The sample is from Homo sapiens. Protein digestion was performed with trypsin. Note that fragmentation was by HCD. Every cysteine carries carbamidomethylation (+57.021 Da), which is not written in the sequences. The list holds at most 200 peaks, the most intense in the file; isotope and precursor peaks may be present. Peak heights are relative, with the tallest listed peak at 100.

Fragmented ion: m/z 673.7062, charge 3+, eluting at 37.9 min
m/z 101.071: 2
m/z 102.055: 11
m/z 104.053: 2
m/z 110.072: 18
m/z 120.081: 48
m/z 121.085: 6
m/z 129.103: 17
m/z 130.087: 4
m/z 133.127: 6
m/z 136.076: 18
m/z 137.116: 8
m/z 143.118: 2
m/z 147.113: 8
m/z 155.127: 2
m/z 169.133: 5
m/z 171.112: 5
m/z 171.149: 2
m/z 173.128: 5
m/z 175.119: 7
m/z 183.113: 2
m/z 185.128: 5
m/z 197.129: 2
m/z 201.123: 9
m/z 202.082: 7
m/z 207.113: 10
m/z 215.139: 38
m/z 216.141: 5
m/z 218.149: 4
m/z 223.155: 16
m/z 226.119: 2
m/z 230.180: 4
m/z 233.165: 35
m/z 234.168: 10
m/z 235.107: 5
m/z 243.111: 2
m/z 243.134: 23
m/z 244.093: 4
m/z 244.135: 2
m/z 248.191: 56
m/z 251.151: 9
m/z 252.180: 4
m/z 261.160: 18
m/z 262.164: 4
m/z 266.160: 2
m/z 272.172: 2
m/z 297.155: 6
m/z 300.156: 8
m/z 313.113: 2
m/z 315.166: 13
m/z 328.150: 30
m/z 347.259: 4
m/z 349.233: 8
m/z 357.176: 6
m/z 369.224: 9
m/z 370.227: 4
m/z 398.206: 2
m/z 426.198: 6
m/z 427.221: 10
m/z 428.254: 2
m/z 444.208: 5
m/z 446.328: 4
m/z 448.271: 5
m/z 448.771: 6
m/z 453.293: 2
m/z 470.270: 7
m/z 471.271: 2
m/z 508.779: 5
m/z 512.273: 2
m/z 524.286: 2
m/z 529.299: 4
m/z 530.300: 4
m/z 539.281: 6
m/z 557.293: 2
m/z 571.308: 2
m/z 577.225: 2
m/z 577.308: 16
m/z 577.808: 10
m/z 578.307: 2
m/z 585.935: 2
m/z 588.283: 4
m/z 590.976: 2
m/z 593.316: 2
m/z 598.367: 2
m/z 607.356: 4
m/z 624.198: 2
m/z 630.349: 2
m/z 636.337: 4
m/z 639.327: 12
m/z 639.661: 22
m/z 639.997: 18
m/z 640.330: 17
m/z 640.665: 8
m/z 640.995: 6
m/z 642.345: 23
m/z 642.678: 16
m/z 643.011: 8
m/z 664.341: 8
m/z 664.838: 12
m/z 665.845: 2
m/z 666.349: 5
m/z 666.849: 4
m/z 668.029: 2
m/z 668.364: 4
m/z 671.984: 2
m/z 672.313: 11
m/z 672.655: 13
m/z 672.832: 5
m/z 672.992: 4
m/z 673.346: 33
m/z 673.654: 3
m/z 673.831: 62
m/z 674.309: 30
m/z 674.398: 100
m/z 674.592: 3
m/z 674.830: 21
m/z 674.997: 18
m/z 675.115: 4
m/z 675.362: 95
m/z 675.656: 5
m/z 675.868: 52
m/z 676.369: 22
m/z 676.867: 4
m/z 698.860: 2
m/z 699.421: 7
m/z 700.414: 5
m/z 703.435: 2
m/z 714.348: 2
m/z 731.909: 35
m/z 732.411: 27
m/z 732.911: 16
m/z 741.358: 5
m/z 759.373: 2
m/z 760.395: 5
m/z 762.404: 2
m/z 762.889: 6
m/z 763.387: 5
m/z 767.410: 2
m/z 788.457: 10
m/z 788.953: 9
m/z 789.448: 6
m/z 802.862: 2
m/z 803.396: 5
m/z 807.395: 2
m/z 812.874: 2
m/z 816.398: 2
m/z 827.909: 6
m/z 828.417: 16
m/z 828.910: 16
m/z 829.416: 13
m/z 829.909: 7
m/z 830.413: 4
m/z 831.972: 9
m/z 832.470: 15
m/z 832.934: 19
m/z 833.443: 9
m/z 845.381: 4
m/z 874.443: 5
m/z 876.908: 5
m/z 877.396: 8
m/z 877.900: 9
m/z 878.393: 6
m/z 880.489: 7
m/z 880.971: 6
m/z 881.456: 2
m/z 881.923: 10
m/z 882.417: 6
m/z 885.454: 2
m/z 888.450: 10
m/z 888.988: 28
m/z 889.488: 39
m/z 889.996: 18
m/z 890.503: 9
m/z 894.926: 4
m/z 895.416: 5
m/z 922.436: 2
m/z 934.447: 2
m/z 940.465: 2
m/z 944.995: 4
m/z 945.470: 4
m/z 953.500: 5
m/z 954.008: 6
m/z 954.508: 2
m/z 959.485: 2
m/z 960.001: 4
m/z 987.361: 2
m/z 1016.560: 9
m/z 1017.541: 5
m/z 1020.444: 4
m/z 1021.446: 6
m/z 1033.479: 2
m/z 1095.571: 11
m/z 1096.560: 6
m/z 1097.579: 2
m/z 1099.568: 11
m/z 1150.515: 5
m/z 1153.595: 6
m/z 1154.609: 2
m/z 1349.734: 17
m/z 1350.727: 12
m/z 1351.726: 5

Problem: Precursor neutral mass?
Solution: By the relation M = (m/z − 1.00728) × 3, M is 2018.097 Da.

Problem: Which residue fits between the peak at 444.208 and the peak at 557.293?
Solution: For a gap of 113.085, the match is leucine or isoleucine (L/I), with residue mass 113.084.

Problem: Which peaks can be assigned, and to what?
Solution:
175.119 → y1 +R
760.395 → y6
888.450 → y7 +Q
1016.560 → y8 +K
508.779 → y8 2+
1153.595 → y9 +H
577.308 → y9 2+
1349.734 → y11 +PV
675.362 → y11 2+
731.909 → y12 2+ +I
788.457 → y13 2+ +I
831.972 → y14 2+ +S
888.988 → y15 2+ +N
953.500 → y16 2+ +E
243.134 → b2 +LE
357.176 → b3 +N
444.208 → b4 +S
557.293 → b5 +I
630.349 → b11 2+
880.489 → y15-NH3 2+
944.995 → y16-NH3 2+
426.198 → b4-H2O
539.281 → b5-H2O
215.139 → a2
529.299 → a5
668.029 → precursor-NH3 3+
297.155 → NSI-H2O internal
315.166 → NSI internal
101.071 → Q immonium
102.055 → E immonium
110.072 → H immonium
216.141 → a2 iso1
244.135 → b2 iso1
577.808 → y9 2+ iso1
578.307 → y9 2+ iso2
668.364 → precursor-NH3 3+ iso1
675.868 → y11 2+ iso1
676.369 → y11 2+ iso2
676.867 → y11 2+ iso3
732.411 → y12 2+ iso1
732.911 → y12 2+ iso2
788.953 → y13 2+ iso1
789.448 → y13 2+ iso2
832.470 → y14 2+ iso1
889.488 → y15 2+ iso1
889.996 → y15 2+ iso2
890.503 → y15 2+ iso3
954.008 → y16 2+ iso1
954.508 → y16 2+ iso2
1350.727 → y11 iso1
1351.726 → y11 iso2

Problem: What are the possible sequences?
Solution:
* LENSIIPVHKQTENLQR (prob. 99%)

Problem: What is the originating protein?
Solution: Exocyst complex component 7 (EXOC7, Q9UPT5), residues 56 to 72.